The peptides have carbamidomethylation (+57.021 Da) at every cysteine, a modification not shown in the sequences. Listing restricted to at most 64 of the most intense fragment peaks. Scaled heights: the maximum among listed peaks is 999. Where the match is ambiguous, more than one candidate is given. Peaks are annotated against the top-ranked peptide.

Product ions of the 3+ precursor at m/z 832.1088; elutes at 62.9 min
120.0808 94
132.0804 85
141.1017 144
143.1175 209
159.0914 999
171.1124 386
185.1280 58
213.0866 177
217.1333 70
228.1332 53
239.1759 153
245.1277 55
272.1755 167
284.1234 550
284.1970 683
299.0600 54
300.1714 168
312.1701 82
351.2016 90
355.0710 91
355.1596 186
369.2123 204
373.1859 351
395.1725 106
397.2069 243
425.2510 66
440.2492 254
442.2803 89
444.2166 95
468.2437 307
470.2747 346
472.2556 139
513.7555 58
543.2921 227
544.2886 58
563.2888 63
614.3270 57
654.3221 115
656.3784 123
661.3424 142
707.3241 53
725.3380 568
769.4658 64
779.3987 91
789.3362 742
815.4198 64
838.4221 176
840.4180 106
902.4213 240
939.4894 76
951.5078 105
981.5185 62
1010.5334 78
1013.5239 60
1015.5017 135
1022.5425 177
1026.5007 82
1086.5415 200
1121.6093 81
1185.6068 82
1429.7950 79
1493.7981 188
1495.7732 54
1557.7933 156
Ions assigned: y6 (789.3362); y6 2+ (395.1725); y7 (902.4213); y8 (1015.5017); y9 (1086.5415); y10 (1185.6068); y13 (1557.7933); y13 2+ (779.3987); b2 (171.1124); b3 (284.1970); b4 (470.2747); y6-CH4SO (725.3380); y7-CH4SO (838.4221); y8-CH4SO (951.5078); y9-CH4SO (1022.5425); y10-CH4SO (1121.6093); y13-CH4SO (1493.7981); a2 (143.1175); a4 (442.2803); PDA internal (284.1234); PFQ internal (373.1859); PDAI internal (397.2069); PDAIA internal (468.2437); PFQV internal (472.2556); PFQVA internal (543.2921); PFQVAI internal (656.3784); immonium F (120.0808); immonium W (159.0914)
Possible identities:
  GIIWPDAIAPFQVAILPM[Oxidation]NM[Oxidation]HK, fairly confident
Modifications: oxidation on M18 and oxidation on M20 | Chemical formula: C116H180N28O29S2 | Share of listed intensity explained: 69% | Bond coverage: 9 of 21 | Neutral mass: 2493.305 Da | Order not shown by the fragments: G1-I2, P5-A9, P10-Q12, P17-K22

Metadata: Protease: trypsin. Instrument used: Q Exactive. Fragmentation used: HCD.